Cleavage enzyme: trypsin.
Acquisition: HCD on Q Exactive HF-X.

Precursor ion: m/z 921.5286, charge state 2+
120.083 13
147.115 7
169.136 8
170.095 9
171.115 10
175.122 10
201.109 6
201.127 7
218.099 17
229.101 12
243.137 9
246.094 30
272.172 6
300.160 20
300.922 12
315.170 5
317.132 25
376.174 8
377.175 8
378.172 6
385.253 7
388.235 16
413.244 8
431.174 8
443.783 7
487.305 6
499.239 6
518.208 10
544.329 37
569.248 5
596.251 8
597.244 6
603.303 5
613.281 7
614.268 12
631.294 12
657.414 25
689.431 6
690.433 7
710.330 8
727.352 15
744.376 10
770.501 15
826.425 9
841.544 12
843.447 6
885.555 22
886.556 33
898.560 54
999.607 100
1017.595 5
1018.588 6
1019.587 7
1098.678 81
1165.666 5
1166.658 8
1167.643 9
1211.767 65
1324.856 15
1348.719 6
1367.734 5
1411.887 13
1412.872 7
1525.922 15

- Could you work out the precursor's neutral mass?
  1841.043 Da, found by subtracting 1.00728 from the m/z and multiplying the difference by 2.

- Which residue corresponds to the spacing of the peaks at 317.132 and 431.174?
  Gap: 114.042 | Match: asparagine (N) | Residue mass: 114.043

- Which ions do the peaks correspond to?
  y10 999.607
y11 1098.678
y12 1211.767
y9 898.560
y5 544.329
b2 246.094
b3 317.132
y6 657.414
a2 218.099
y3 388.235
y13 1324.856
b7-NH3 727.352
y7 770.501
y15 1525.922
y14 1411.887
b6-NH3 614.268
y8 841.544
b6 631.294
b5 518.208
b7 744.376
int. LG 171.115
y1 175.122
b8-NH3 826.425
b12-H2O 1167.643
b4 431.174
int. SL 201.127
b6-H2O 613.281
y4 487.305
b8 843.447
int. NSL 315.170
a6 603.303

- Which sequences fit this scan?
  - NMANSLLVTGAILGVNVR | 99%

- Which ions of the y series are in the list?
  y1, y3, y4, y5, y6, y7, y8, y9, y10, y11, y12, y13, y14 and y15.

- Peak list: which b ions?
  b2, b3, b4, b5, b6, b7 and b8.

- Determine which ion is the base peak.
  The ion y10 gives the peak at m/z 999.607; it corresponds to the last 10 residues (TGAILGVNVR), charge 1+.

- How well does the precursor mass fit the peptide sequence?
  Since the calculated m/z is 921.5169, the error works out to +12.7 ppm.